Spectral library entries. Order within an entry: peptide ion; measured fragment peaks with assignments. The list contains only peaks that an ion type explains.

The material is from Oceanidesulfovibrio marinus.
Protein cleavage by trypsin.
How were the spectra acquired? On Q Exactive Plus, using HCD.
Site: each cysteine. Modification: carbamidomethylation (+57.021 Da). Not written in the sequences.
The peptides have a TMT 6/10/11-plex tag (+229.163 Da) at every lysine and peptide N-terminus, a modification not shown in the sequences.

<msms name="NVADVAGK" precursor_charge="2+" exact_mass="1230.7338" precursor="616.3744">
<mz_array>230.170 316.219 344.212 376.274 415.286 433.297 443.280 504.333 514.318 603.401 607.369 607.861 629.344 700.419 718.429 728.414 789.465 799.450 856.472 888.532</mz_array>
<intensity_array>937 81 614 209 291 387 518 460 279 919 132 386 1000 71 249 262 513 226 48 185</intensity_array>
<annotation>"whole tag" "a1" "b1" "y1" "a2" "y2" "b2" "y3" "b3" "y4" "parent-H2O^2+" "parent-NH3^2+" "b4" "y5-H2O" "y5" "b5" "y6" "b6" "b7" "y7"</annotation>
</msms>
Probability correct: 0.99